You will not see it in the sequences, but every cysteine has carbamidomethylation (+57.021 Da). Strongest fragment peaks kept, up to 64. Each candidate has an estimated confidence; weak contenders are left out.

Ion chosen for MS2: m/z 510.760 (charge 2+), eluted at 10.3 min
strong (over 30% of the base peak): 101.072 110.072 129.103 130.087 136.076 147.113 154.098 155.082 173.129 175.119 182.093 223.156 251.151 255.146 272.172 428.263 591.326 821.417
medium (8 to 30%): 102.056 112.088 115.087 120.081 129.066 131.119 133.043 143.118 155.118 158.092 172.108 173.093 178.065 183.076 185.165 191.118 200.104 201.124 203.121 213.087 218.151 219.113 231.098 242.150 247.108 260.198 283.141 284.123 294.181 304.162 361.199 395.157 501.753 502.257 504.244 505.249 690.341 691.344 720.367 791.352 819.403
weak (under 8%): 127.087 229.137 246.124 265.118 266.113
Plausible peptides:
1. QATEYGVPR, 0.99
Formula: C44H69N13O15 | Monoisotopic mass: 1019.5036 Da | Share of listed intensity explained: 38% | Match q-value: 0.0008 | Measured neutral mass: 1019.505 Da
Fragment annotation: 101.072 = a1; 102.056 = immonium E; 112.088 = immonium R-NH3; 136.076 = immonium Y; 158.092 = y1-NH3; 172.108 = a2; 175.119 = y1; 182.093 = b2-H2O; 183.076 = b2-NH3; 200.104 = b2; 255.146 = y2-NH3; 272.172 = y2; 283.141 = b3-H2O; 284.123 = b3-NH3; 428.263 = y4; 501.753 = parent-H2O++; 502.257 = parent-H2O++ 13C; 591.326 = y5; 720.367 = y6; 821.417 = y7

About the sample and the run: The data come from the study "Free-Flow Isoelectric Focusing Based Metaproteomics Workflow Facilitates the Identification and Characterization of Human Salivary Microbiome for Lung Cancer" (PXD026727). Digest: trypsin. Recorded with HCD fragmentation (instrument: Q Exactive Plus).